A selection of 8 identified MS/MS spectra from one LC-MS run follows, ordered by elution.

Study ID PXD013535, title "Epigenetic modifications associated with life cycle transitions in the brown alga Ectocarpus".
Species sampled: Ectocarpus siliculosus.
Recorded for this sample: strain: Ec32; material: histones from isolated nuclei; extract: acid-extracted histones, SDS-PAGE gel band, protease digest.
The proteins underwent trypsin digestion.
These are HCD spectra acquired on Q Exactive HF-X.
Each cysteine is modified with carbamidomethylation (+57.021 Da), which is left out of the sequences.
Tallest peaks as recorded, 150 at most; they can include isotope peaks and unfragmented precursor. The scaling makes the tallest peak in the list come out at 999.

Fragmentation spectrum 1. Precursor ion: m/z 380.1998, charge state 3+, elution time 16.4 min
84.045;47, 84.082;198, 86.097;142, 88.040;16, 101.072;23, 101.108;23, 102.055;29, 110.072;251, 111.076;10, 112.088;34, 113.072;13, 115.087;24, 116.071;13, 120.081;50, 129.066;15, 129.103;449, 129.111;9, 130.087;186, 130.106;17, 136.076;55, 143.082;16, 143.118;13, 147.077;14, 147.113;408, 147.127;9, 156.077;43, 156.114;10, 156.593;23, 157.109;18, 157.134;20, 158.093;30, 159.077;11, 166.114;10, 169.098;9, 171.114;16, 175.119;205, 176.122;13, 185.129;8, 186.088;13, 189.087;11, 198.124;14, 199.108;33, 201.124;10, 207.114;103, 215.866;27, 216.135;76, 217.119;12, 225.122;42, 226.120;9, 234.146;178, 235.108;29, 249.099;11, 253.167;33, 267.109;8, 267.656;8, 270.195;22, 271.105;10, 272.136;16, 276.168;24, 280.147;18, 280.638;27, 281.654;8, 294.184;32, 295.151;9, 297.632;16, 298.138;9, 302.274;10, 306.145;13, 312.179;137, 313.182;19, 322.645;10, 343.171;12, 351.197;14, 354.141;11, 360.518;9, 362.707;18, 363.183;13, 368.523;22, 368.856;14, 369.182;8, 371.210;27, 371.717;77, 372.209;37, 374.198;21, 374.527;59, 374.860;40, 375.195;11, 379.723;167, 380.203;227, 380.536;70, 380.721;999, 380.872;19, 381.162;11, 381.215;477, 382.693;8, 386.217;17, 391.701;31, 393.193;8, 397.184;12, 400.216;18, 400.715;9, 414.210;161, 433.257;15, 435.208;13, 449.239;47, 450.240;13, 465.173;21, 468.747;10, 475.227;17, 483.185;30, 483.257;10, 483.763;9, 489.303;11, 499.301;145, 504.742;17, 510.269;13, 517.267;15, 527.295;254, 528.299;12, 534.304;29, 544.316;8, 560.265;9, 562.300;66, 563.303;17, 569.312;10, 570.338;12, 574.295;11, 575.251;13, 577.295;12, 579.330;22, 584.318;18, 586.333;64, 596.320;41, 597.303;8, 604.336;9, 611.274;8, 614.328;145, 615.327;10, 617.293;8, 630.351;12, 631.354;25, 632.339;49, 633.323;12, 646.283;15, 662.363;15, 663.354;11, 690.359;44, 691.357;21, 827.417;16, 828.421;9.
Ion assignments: y1 175.119, y2 312.179, y2++ 156.593, y3 449.239, y3++ 225.122, y4 577.295, y6++ 435.208, b2 270.195, b3 433.257, b4 562.300, b4++ 281.654, b5 690.359, b6 827.417, b6++ 414.210, y1-H2O 157.109, y1-NH3 158.093, y2-NH3 295.151, y4-NH3 560.265, y4-NH3++ 280.638, y7-NH3++ 504.742, b2-NH3 253.167, a4 534.304, a5 662.363, prec-H2O+++ 374.198, prec-NH3+++ 374.527, prec+++ 380.203, immonium E-H2O 84.045, immonium L/I 86.097, immonium Q 101.072, immonium E 102.055, immonium H 110.072, immonium R-NH3 112.088, immonium Y 136.076, immonium H 13C 111.076, y1 13C 176.122, y2 13C 313.182, prec-NH3+++ 13C 374.860, prec-NH3+++ 13C2 375.195, prec+++ 13C 380.536, prec+++ 13C2 380.872, y3 13C 450.240, b4 13C 563.303, b5 13C 691.357, b6 13C 828.421
Peptide candidates:
1) LRYEQHHR, 0.99
Theoretical neutral mass: 1137.5792 Da
From protein: ATP-dependent Clp protease ATP-binding subunit clpA homolog (clpC, D1J7B8)
Position in protein: 382-389
Protein's organism: Ectocarpus siliculosus
Order not fixed by the main ion series: L1-R2

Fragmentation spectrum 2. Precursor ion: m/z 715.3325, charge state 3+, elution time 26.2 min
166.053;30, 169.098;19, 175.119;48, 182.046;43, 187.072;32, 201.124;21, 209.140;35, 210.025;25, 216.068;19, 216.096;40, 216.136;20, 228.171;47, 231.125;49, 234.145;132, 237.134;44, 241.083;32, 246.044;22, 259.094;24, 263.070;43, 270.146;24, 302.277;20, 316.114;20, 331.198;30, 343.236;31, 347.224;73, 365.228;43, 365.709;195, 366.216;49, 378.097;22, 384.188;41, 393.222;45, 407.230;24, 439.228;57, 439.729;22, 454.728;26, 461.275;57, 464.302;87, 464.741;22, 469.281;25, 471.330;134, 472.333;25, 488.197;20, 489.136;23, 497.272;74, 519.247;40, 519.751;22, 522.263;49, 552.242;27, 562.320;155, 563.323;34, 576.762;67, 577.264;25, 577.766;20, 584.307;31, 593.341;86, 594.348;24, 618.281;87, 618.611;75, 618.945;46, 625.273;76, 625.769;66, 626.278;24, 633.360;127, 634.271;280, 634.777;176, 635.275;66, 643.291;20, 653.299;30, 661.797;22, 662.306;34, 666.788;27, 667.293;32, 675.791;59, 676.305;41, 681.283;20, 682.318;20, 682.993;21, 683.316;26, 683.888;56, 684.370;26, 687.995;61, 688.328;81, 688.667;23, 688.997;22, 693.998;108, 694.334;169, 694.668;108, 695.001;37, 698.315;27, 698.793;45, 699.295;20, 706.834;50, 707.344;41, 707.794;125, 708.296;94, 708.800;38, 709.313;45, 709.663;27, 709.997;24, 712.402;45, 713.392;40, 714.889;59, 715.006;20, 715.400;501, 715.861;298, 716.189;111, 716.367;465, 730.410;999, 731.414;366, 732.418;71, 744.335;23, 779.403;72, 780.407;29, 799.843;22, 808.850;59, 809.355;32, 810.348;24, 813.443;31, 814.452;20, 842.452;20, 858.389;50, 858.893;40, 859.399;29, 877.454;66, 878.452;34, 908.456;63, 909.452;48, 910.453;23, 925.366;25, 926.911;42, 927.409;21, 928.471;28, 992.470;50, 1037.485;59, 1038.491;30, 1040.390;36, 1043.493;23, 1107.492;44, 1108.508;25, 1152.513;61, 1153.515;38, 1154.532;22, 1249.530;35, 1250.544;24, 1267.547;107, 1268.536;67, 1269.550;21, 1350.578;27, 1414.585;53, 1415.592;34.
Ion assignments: y2 234.145, y3 347.224, y4 461.275, y5 562.320, y6 633.360, y7 730.410, y7++ 365.709, y8 877.454, y8++ 439.228, y9 992.470, y10 1107.492, b2 228.171, b3 365.228, b4 464.302, b5 593.341, b7 779.403, b8 908.456, b8++ 454.728, b9 1037.485, b9++ 519.247, b10 1152.513, b10++ 576.762, b11 1267.547, b11++ 634.271, b12 1414.585, b12++ 707.794, y2-H2O 216.136, y7-H2O 712.402, y7-NH3 713.392, y8-CH4SO 813.443, y8-CH4SO++ 407.230, y9-CH4SO 928.471, b11-H2O 1249.530, b11-H2O++ 625.273, b12-CH4SO 1350.578, b12-H2O++ 698.793, prec-CH4SO+++ 693.998, prec-NH3+++ 709.663, PA internal 169.098, EG internal 187.072, LS internal 201.124, HV-CO internal 209.140, HV internal 237.134, EE-H2O internal 241.083, EE internal 259.094, DM(+15.99) internal 263.070, PAT internal 270.146, EGE internal 316.114, DDM(+15.99) internal 378.097, PATN internal 384.188, PATNL internal 497.272, PATNLS internal 584.307, y8++ 13C 439.729, b9++ 13C 519.751, y5 13C 563.323, b10++ 13C 577.264, b10++ 13C2 577.766, b5 13C 594.348, b11-H2O++ 13C 625.769, b11++ 13C 634.777, b11++ 13C2 635.275, prec-CH4SO+++ 13C 694.334, prec-CH4SO+++ 13C2 694.668, prec-CH4SO+++ 13C3 695.001, b12-H2O++ 13C 699.295, b12++ 13C 708.296, b12++ 13C2 708.800, prec-NH3+++ 13C 709.997, y7 13C 731.414, y7 13C2 732.418, b7 13C 780.407, y8-CH4SO 13C 814.452, y8 13C 878.452, b8 13C 909.452, b8 13C2 910.453, b9 13C 1038.491, b10 13C 1153.515, b11-H2O 13C 1250.544, b12 13C 1415.592
Peptide candidates:
1) VKHVEGEEEDDM(+15.99)PATNLSK, 0.99
Theoretical neutral mass: 2142.9739 Da
From protein: Thioredoxin reductase (Esi_0051_0039, D7G3G5)
Position in protein: 422-440
Protein's organism: Ectocarpus siliculosus
Order not fixed by the main ion series: V1-K2, G6-E7, S18-K19

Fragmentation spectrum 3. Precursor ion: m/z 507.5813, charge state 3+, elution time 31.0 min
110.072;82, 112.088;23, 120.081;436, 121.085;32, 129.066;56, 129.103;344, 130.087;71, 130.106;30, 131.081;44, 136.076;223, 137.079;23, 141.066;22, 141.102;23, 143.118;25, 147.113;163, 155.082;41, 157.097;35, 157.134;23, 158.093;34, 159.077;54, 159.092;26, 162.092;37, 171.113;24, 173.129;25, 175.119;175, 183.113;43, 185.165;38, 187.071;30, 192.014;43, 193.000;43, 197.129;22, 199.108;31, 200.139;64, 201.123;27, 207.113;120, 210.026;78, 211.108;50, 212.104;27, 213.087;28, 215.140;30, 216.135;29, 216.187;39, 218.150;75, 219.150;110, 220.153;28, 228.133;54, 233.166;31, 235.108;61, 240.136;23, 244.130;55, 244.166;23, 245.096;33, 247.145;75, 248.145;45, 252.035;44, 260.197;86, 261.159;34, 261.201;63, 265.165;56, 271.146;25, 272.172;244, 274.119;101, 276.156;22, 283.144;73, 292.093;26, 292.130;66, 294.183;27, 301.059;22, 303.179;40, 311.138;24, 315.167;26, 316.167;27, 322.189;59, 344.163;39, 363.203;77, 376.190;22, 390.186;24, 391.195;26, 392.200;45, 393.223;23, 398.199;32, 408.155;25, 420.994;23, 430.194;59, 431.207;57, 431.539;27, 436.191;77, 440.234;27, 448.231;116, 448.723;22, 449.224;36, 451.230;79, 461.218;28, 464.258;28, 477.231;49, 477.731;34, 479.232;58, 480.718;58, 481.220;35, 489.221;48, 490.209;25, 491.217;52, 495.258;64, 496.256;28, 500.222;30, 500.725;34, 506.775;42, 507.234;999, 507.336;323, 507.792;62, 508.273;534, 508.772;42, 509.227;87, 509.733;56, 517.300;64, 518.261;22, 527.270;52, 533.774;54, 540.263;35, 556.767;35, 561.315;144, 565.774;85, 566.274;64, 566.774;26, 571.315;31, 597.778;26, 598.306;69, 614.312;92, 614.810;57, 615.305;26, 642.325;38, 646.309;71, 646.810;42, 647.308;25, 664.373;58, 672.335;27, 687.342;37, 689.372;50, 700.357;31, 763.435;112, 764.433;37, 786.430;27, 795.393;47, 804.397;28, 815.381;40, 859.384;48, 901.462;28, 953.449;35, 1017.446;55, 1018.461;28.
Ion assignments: y1 175.119, y2 303.179, y3 440.234, y4 527.270, y5 598.306, y8 859.384, y8++ 430.194, y9++ 480.718, y10 1017.446, y10++ 509.227, y11++ 565.774, y14++ 687.342, b2 235.108, b3 292.130, b4 391.195, y1-NH3 158.093, y3-NH3++ 212.104, y8-CH4SO++ 398.199, y9-CH4SO++ 448.723, y10-CH4SO 953.449, y10-CH4SO++ 477.231, y10-H2O++ 500.222, y10-NH3++ 500.725, y11-CH4SO++ 533.774, y11-H2O++ 556.767, b3-H2O 274.119, a2 207.113, a4 363.203, SGV internal 244.130, immonium H 110.072, immonium R-NH3 112.088, immonium F 120.081, immonium F 13C 121.085, y10-CH4SO++ 13C 477.731, y9++ 13C 481.220, y10++ 13C 509.733, y11++ 13C 566.274, y11++ 13C2 566.774
Peptide candidates:
1) FSGVLGTGGM(+15.99)ASHQR, 0.99
Theoretical neutral mass: 1519.7202 Da
From protein: LsmAD domain-containing protein (Esi_0003_0075, D7FVW6)
Position in protein: 329-343
Protein's organism: Ectocarpus siliculosus
Order not fixed by the main ion series: G8-M10

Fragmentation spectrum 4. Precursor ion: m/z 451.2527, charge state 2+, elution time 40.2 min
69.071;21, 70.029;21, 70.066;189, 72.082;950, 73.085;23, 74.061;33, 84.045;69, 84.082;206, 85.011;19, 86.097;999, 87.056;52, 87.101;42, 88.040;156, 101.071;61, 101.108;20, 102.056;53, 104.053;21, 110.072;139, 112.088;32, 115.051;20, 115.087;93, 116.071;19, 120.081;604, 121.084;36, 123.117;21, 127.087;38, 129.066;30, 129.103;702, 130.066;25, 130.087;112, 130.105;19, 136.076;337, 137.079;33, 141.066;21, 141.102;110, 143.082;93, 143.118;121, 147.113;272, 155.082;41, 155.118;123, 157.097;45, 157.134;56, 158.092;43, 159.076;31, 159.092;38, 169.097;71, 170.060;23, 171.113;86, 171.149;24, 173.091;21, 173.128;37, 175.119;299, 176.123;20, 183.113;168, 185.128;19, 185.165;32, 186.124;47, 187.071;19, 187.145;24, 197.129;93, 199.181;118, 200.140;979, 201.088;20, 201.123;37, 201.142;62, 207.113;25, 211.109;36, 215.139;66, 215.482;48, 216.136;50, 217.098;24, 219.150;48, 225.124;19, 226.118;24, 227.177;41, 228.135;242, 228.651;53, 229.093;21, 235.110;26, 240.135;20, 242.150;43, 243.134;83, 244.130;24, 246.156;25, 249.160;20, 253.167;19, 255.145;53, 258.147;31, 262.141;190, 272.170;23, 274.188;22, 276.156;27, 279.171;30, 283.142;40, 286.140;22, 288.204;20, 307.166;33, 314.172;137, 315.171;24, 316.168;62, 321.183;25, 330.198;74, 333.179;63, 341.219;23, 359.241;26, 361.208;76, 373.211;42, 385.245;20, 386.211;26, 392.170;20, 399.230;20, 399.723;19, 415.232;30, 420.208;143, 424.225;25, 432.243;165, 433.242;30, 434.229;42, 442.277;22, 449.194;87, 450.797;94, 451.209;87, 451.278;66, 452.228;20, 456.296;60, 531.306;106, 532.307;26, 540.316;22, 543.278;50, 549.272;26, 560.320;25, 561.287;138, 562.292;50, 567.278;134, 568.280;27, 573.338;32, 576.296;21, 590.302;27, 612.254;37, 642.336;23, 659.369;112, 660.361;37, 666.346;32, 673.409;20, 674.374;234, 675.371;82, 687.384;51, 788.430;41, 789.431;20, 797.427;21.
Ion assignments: y1 147.113, y2 262.141, y3 361.208, y4 432.243, y5 561.287, y6 674.374, b2 228.135, b3 341.219, y1-H2O 129.103, y1-NH3 130.087, y2-H2O 244.130, y5-H2O 543.278, b2-NH3 211.109, a1 87.056, a2 200.140, AVD internal 286.140, IEA internal 314.172, immonium V 72.082, immonium E-H2O 84.045, immonium K-NH3 84.082, immonium L/I 86.097, immonium D 88.040, immonium K 101.108, immonium E 102.056, immonium V 13C 73.085, immonium L/I 13C 87.101, y1-H2O 13C 130.105, a2 13C 201.142, y5 13C 562.292
Peptide candidates:
1) NIIEAVDK, 0.99
Theoretical neutral mass: 900.4916 Da
From protein: NADP-dependent oxidoreductase domain-containing protein (Esi_0000_0021, D8LAT8)
Position in protein: 130-137
Protein's organism: Ectocarpus siliculosus
Order not fixed by the main ion series: N1-I2
Probable second peptide in the scan: VGSKPAFVFSGEK/3 at m/z 451.58, with b2 157.097, y2 276.156, y3 333.179, y4 420.208, b6 540.316, y5 567.278, y6 666.346, b7 687.384

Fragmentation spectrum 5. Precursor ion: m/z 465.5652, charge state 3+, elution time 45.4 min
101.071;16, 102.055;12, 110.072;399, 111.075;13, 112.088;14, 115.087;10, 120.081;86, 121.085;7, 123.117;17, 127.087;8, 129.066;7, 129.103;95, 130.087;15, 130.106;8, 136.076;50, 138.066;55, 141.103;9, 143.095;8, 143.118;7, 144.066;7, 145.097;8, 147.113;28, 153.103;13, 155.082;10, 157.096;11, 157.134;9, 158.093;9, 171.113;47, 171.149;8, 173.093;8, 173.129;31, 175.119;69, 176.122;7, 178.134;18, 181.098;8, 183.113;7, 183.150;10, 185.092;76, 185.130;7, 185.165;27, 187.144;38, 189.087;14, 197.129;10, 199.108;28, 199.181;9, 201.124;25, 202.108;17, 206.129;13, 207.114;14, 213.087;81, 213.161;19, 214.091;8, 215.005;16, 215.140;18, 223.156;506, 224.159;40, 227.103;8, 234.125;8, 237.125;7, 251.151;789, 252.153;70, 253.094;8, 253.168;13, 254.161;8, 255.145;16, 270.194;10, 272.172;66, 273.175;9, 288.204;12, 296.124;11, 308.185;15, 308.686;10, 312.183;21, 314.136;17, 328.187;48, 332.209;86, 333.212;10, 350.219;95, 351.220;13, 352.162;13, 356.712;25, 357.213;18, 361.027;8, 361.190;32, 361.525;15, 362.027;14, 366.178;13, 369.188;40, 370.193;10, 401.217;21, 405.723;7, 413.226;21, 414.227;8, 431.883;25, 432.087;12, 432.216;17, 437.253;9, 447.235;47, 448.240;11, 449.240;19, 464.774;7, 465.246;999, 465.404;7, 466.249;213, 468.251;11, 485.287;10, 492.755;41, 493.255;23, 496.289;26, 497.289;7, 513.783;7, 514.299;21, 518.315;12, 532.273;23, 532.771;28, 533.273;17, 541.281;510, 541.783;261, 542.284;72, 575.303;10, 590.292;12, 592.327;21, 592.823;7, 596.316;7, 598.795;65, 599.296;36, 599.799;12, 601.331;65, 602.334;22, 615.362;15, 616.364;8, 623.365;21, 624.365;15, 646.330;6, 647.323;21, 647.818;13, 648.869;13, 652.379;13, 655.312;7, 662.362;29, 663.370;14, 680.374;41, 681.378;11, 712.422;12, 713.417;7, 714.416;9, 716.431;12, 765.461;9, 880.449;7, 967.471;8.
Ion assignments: y1 175.119, y4 592.327, y6++ 405.723, y7++ 449.240, y8++ 492.755, y9++ 541.281, y9+++ 361.190, y10++ 598.795, y11++ 647.323, y11+++ 431.883, b2 199.108, b3 314.136, y1-NH3 158.093, y4-NH3 575.303, y7-NH3 880.449, y8-NH3 967.471, y9-H2O++ 532.273, y9-NH3++ 532.771, b2-H2O 181.098, b3-H2O 296.124, a2 171.113, immonium R-NH3 112.088, immonium F 120.081, immonium F 13C 121.085, y1 13C 176.122, y9+++ 13C 361.525, y11+++ 13C 432.216, y8++ 13C 493.255, y9-NH3++ 13C 533.273, y9++ 13C 541.783, y9++ 13C2 542.284, y10++ 13C 599.296, y10++ 13C2 599.799
Peptide candidates:
1) TPDPSSFAFNRR, 0.99
Theoretical neutral mass: 1393.6739 Da
From protein: PsbP C-terminal domain-containing protein (Esi_0038_0085, D8LLZ3)
Position in protein: 212-223
Protein's organism: Ectocarpus siliculosus
Order not fixed by the main ion series: F7-A8, F9-R11

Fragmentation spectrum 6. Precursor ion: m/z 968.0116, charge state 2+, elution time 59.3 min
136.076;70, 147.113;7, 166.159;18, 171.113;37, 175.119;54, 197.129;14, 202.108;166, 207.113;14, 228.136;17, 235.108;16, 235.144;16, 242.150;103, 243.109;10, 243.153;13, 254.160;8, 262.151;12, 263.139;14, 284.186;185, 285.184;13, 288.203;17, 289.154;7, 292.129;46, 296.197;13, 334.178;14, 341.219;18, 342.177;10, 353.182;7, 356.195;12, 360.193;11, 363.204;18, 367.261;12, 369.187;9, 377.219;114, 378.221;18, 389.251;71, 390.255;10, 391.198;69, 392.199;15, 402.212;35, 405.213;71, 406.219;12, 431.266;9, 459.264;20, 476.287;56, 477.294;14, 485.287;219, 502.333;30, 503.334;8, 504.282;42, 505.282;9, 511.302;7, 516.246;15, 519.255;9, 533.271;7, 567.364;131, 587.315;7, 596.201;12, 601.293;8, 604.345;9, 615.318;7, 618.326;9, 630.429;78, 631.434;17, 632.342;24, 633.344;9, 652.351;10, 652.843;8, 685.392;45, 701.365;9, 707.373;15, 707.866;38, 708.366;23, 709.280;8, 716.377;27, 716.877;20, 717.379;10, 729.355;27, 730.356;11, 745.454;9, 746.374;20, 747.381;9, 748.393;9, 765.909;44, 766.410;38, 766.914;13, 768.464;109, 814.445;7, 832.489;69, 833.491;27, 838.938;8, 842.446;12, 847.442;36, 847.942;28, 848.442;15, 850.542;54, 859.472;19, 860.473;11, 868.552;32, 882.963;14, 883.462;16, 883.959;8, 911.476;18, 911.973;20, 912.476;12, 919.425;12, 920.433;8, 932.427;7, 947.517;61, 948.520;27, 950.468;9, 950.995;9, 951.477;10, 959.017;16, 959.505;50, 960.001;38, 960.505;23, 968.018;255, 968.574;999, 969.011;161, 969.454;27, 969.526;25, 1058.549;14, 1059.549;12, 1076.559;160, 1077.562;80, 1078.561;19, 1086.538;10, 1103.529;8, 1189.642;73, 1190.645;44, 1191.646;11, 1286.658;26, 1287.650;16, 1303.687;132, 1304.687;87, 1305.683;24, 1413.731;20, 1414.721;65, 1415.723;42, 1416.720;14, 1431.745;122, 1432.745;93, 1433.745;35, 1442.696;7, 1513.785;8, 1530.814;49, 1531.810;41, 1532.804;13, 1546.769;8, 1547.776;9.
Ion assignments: y1 175.119, y2 288.203, y3 389.251, y4 502.333, y5 630.429, y6 745.454, y7 832.489, y8 947.517, y9 1076.559, y10 1189.642, y11 1303.687, y11++ 652.351, y12 1431.745, y12++ 716.377, y13 1530.814, y13++ 765.909, y14++ 847.442, y15++ 882.963, y16++ 911.476, b2 171.113, b3 242.150, b4 405.213, b5 504.282, b6 632.342, b8 859.472, b10 1103.529, b14 1546.769, y9-H2O 1058.549, y11-NH3 1286.658, y12-H2O 1413.731, y12-NH3 1414.721, y12-H2O++ 707.373, y12-NH3++ 707.866, y13-NH3 1513.785, b6-NH3 615.318, b7-NH3 729.355, b8-NH3 842.446, a4 377.219, a5 476.287, a6 604.345, prec-NH3++ 959.505, prec++ 968.018, AY-CO internal 207.113, VQ internal 228.136, AY internal 235.108, YV-CO internal 235.144, QN internal 243.109, YV internal 263.139, GAY internal 292.129, AYV internal 334.178, VQN internal 342.177, QNI internal 356.195, YVQ internal 391.198, immonium Y 136.076, b3 13C 243.153, a4 13C 378.221, y3 13C 390.255, YVQ internal 13C 392.199, b4 13C 406.219, a5 13C 477.294, y4 13C 503.334, b5 13C 505.282, y5 13C 631.434, b6 13C 633.344, y12-NH3++ 13C 708.366, y12++ 13C 716.877, y12++ 13C2 717.379, b7-NH3 13C 730.356, y13++ 13C 766.410, y13++ 13C2 766.914, y7 13C 833.491, y14++ 13C 847.942, y14++ 13C2 848.442, b8 13C 860.473, y15++ 13C 883.462, y15++ 13C2 883.959, y16++ 13C 911.973, y16++ 13C2 912.476, y8 13C 948.520, prec-NH3++ 13C 960.001, prec-NH3++ 13C2 960.505, y9-H2O 13C 1059.549, y9 13C 1077.562, y9 13C2 1078.561, y10 13C 1190.645, y10 13C2 1191.646, y11 13C 1304.687, y11 13C2 1305.683, y12-NH3 13C 1415.723, y12-NH3 13C2 1416.720, y12 13C 1432.745, y12 13C2 1433.745, y13 13C 1531.810, y13 13C2 1532.804, b14 13C 1547.776
Peptide candidates:
1) LGAYVQNIEDSDKITLR, 0.99
Theoretical neutral mass: 1934.0109 Da
From protein: START domain-containing protein (Esi_0006_0149, D8LQJ8)
Position in protein: 35-51
Protein's organism: Ectocarpus siliculosus
Order not fixed by the main ion series: none

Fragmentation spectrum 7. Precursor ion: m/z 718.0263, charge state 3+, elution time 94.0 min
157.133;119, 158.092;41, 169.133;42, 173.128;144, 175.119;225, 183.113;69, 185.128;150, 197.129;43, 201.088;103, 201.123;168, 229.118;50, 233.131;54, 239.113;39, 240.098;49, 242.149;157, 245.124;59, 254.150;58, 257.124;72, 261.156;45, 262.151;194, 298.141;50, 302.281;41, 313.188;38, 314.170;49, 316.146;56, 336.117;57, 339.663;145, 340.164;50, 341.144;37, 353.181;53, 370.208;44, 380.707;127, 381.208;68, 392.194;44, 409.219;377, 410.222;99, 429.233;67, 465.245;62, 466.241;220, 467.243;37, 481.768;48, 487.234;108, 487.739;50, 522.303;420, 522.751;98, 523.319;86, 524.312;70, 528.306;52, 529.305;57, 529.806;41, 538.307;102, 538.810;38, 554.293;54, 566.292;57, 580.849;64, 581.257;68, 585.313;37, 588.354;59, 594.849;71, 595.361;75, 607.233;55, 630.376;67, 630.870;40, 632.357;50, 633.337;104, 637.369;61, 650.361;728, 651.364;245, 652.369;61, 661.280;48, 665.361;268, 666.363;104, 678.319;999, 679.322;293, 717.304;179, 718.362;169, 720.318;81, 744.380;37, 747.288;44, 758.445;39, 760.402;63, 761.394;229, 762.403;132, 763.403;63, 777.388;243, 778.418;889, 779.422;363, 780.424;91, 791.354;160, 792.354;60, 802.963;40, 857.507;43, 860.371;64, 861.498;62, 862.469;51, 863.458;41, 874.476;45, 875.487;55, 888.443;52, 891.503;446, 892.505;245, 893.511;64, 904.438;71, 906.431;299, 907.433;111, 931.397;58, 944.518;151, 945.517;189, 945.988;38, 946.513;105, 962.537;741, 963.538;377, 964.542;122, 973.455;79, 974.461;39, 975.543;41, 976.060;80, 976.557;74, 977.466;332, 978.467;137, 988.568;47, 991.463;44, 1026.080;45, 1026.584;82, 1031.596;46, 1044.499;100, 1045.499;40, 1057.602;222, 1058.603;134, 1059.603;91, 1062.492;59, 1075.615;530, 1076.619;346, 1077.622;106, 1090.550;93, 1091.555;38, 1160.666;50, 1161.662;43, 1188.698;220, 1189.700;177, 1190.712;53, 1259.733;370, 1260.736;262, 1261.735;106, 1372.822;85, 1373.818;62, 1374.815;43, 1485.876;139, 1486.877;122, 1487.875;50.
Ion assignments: y1 175.119, y3 466.241, y5 678.319, y5++ 339.663, y6 777.388, y7 906.431, y8 977.466, y9 1090.550, b3 336.117, b6 607.233, b7 720.318, b8 791.354, b9 904.438, b10 991.463, y1-NH3 158.092, b10-H2O 973.455, b11-H2O 1044.499, EAL internal 314.170, PDQ internal 341.144, y5++ 13C 340.164, y3 13C 467.243, y5 13C 679.322, b8 13C 792.354, y7 13C 907.433, b10-H2O 13C 974.461, y8 13C 978.467, b11-H2O 13C 1045.499, y9 13C 1091.555
Peptide candidates:
1) YGDAEALALSALAEVPDQYR, 0.99
Theoretical neutral mass: 2151.0484 Da
From protein: U-box domain-containing protein (Esi_0002_0265, D7FQB4)
Position in protein: 287-306
Protein's organism: Ectocarpus siliculosus
Order not fixed by the main ion series: Y1-D3, A4-A6, P16-D17, Q18-Y19
Probable second peptide in the scan: VTDIVHPVTILALQQIFSR/3 at m/z 717.42, with b2 201.123, y2 262.151, y3 409.219, b4 429.233, y4 522.303, y5 650.361, b6 665.361, y6 778.418, y7 891.503, y8 962.537, b10 1075.615, b11 1188.698, b12 1259.733, b13 1372.822, y13 1485.876

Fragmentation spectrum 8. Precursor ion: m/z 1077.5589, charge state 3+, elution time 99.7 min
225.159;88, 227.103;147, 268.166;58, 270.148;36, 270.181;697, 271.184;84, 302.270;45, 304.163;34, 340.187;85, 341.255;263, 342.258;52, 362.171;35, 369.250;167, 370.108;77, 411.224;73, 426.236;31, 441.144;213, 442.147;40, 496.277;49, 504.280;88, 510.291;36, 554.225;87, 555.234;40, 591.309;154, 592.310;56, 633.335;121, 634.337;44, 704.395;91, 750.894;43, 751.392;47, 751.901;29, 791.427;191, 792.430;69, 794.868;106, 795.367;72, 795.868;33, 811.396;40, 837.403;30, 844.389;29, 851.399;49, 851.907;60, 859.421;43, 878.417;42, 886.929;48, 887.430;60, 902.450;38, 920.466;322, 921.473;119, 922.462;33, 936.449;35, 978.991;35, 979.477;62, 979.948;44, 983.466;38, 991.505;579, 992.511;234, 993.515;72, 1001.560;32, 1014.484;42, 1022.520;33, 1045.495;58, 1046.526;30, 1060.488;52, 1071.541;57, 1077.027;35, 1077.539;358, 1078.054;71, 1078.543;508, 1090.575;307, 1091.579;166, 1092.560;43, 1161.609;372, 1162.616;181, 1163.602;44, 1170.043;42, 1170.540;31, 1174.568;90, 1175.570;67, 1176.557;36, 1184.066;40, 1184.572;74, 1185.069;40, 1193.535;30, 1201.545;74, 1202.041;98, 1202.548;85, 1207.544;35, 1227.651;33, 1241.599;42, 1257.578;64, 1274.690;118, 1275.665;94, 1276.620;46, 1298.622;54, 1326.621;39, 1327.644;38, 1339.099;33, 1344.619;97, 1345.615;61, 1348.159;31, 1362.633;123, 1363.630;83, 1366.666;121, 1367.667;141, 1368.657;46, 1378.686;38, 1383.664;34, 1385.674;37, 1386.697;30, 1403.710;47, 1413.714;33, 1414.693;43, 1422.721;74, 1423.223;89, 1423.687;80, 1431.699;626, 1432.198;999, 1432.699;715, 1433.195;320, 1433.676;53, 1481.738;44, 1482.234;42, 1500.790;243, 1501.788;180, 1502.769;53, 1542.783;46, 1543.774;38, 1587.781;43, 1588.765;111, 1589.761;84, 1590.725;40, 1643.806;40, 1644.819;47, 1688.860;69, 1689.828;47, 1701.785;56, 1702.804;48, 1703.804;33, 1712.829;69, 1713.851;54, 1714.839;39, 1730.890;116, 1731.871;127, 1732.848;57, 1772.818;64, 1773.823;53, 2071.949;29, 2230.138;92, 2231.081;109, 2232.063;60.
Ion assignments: y2 304.163, y4 504.280, y5 591.309, y6 704.395, y7 791.427, y8 920.466, y9 991.505, y10 1090.575, y11 1161.609, y12 1274.690, y13 1403.710, y14 1500.790, y14++ 750.894, y16 1688.860, y21++ 1184.066, y22++ 1241.599, y26++ 1431.699, b3 270.181, b4 369.250, b10 1001.560, b12 1227.651, b14 1542.783, b16 1730.890, b18++ 978.991, y8-H2O 902.450, y13-NH3 1386.697, y26-H2O++ 1422.721, b16-H2O 1712.829, a4 341.255, prec-H2O+++ 1071.541, PE internal 227.103, VPA internal 268.166, PEI internal 340.187, PEIA internal 411.224, PAVLD internal 496.277, PEIAV internal 510.291, PAVLDH internal 633.335, b3 13C 271.184, a4 13C 342.258, y5 13C 592.310, PAVLDH internal 13C 634.337, y14++ 13C 751.392, y7 13C 792.430, y8 13C 921.473, y9 13C 992.511, y9 13C2 993.515, y10 13C 1091.579, y11 13C 1162.616, y21++ 13C 1184.572, y21++ 13C2 1185.069, y26-H2O++ 13C 1423.223, y26++ 13C 1432.198, y26++ 13C2 1432.699, y26++ 13C3 1433.195, y14 13C 1501.788, b14 13C 1543.774
Peptide candidates:
1) VGLVPAVLDHPEWETSPEIAVAESISSIER, 0.99
Theoretical neutral mass: 3229.6507 Da
From protein: PPM-type phosphatase domain-containing protein (Esi_0242_0025, D7FSZ0)
Position in protein: 60-89
Protein's organism: Ectocarpus siliculosus
Order not fixed by the main ion series: V1-L3, P5-L8, P11-E12, W13-E14, T15-S16, S27-I28, E29-R30